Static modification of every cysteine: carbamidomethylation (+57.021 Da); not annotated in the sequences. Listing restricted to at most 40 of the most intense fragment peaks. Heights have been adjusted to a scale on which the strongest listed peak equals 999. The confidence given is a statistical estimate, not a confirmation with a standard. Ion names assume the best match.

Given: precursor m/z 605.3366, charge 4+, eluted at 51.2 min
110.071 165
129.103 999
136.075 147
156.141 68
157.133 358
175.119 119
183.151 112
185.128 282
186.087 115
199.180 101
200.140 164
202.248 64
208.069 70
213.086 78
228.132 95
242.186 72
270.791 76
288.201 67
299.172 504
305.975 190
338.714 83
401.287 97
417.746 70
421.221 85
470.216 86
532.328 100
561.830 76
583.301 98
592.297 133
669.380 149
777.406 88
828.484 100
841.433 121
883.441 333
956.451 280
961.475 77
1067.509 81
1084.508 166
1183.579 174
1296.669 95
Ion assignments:
- 110.071: imm(H)
- 157.133: a2
- 175.119: y1
- 185.128: b2
- 186.087: int(AN)
- 200.140: int(NL-CO)
- 213.086: int(PD)
- 228.132: int(NL)
- 242.186: int(LK)
- 288.201: y2
- 299.172: b3
- 401.287: y3
- 421.221: y7^2+
- 470.216: y8-NH3^2+
- 532.328: y4
- 561.830: b10^2+
- 583.301: y10-H2O^2+
- 592.297: y10^2+
- 669.380: y5
- 777.406: y13^2+
- 841.433: y7
- 883.441: y15^2+
- 956.451: y8
- 1067.509: y9-NH3
- 1084.508: y9
- 1183.579: y10
- 1296.669: y11
Best hit: IANLLKPDKEIVQDGDHMIIR (99%)
Formula: C106H180N30O32S
Calculated monoisotopic mass: 2417.3101 Da
Precursor mass error: +3.0 ppm
Bond coverage: 14 of 20
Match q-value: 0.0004
Species: Homo sapiens
Residues whose order the peaks leave open: I1-A2, L4-K6, P7-D8, K9-E10, G15-D16

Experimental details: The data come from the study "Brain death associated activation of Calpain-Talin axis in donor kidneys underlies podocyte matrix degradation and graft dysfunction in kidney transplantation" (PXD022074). This one is from Homo sapiens. Digestion enzyme: trypsin. Instrument used: Q Exactive HF.